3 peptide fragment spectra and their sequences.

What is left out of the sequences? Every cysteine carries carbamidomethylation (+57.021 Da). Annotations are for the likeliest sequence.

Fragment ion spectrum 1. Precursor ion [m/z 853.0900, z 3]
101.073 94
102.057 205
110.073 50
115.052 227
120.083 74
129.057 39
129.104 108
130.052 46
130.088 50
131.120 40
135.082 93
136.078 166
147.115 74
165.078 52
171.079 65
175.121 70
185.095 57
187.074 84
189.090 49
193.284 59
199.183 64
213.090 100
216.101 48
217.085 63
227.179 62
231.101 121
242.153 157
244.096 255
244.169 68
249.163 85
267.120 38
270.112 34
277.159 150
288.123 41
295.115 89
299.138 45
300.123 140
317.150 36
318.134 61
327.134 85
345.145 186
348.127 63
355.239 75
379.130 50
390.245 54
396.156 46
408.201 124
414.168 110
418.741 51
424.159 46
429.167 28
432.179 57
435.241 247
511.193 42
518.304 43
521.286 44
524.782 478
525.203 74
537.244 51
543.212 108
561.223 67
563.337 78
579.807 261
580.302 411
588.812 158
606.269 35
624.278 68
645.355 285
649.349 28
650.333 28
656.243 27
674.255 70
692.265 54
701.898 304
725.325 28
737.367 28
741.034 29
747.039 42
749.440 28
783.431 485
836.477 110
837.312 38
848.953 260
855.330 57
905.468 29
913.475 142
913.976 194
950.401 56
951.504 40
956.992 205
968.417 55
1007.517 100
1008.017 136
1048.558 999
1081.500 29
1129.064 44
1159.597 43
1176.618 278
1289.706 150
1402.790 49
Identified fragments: 101.073 Q immonium; 102.057 E immonium; 115.052 internal GG; 136.078 Y immonium; 171.079 internal TS-H2O; 175.121 y1+; 185.095 internal PD-CO; 187.074 internal GE; 189.090 internal TS; 199.183 internal LI-CO; 213.090 internal PD; 217.085 internal SE; 227.179 internal LI; 231.101 internal ET; 242.153 internal IQ; 244.096 internal GGE; 249.163 internal YL-CO; 270.112 internal GET-H2O; 277.159 internal YL; 288.123 internal GET; 300.123 internal PDS; 318.134 internal ETS; 345.145 internal GGET; 355.239 internal LIQ; 390.245 internal YLI; 418.741 y7++; 435.241 y3+; 518.304 internal YLIQ; 524.782 y9++; 563.337 y4+; 579.807 y10-H2O++; 580.302 y10-NH3++; 588.812 y10++; 645.355 y11++; 701.898 y12++; 749.440 y6+; 783.431 y13++; 836.477 y7+; 951.504 y8+; 1048.558 y9+; 1159.597 y10-NH3+; 1176.618 y10+; 1289.706 y11+; 1402.790 y12+
Ranking:
1. RKGGETSEM[+15.9949]YLIQPDSSVKPYR, 99%
Matched intensity: 65%; Cleavages seen: 11 of 21; Protein match: Fibrinogen beta chain (FGB, P02675); Protein positions: 246-267; Species: Homo sapiens

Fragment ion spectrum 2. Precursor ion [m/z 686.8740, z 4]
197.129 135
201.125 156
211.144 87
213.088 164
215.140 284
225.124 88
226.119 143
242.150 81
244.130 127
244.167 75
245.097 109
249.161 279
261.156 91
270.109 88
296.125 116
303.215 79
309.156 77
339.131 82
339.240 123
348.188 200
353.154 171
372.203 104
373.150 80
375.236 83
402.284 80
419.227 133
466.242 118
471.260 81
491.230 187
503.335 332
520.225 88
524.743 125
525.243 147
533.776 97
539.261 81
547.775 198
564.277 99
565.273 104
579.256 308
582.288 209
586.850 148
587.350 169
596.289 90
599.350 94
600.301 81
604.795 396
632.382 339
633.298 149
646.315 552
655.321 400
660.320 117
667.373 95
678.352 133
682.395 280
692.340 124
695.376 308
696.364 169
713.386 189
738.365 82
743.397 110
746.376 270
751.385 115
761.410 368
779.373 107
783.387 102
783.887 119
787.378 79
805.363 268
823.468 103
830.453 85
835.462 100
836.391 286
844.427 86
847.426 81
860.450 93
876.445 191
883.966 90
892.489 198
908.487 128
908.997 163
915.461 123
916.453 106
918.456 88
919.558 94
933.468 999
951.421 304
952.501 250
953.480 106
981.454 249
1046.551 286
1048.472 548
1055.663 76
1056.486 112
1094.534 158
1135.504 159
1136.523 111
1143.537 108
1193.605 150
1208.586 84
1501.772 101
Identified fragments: 215.140 a2+; 225.124 b2-H2O+; 303.215 y2+; 339.240 internal LKP; 348.188 b6-H2O++; 372.203 y6-H2O++; 402.284 y3+; 471.260 internal LDKN; 503.335 y4+; 520.225 internal PM[+15.9949]QF; 582.288 b5-H2O+; 600.301 b5+; 695.376 b6-H2O+; 696.364 b6-NH3+; 713.386 b6+; 751.385 y13-CH4SO++; 783.387 y13++; 783.887 y13++ 13C; 823.468 b7-H2O+; 876.445 y7+; 915.461 y8-H2O+; 933.468 y8+; 952.501 y16++; 1046.551 y9+; 1501.772 y13-CH4SO+
Ranking:
1. ELDKNLKPIKPM[+15.9949]QFLGDEETVRK, 99%
Matched intensity: 29%; Cleavages seen: 10 of 22; Protein match: Phosphoglycerate mutase 1 (PGAM1, P18669); Protein positions: 219-241; Species: Homo sapiens

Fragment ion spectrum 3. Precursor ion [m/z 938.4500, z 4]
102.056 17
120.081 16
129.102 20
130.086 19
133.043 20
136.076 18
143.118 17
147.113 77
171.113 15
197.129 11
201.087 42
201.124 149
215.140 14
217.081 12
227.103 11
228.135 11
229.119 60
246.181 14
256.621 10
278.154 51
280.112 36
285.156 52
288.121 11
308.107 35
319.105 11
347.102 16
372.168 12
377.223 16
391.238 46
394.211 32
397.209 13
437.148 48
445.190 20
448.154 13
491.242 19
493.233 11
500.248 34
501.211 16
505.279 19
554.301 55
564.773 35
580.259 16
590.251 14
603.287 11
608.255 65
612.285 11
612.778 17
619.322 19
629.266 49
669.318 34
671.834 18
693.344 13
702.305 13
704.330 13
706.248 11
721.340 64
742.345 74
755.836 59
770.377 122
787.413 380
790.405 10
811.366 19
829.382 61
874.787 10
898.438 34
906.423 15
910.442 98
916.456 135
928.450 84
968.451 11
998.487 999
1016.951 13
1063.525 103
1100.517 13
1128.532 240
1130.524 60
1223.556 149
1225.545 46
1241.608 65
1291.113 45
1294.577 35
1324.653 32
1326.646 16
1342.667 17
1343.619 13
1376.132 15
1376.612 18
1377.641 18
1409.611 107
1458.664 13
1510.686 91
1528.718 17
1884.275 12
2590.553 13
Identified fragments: 102.056 E immonium; 120.081 F immonium; 129.102 y1-H2O+; 130.086 y1-NH3+; 133.043 C(cam) immonium; 136.076 Y immonium; 147.113 y1+; 246.181 y2+; 288.121 internal SAE; 372.168 internal AYH; 377.223 y3+; 394.211 y7++; 437.148 internal CFE; 501.211 internal AYHE; 505.279 y4+; 612.285 y10++; 619.322 y5+; 787.413 y7+; 898.438 y8-H2O+; 916.456 y8+; 1063.525 y9+; 1223.556 y10+
Ranking:
1. [+42.0106]-YAPVISAEKAYHEQLSVAEITNACFEPANQMVK, 90%
Matched intensity: 25%; Cleavages seen: 9 of 32

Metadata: Taxon: Homo sapiens. Fragmentation method: HCD.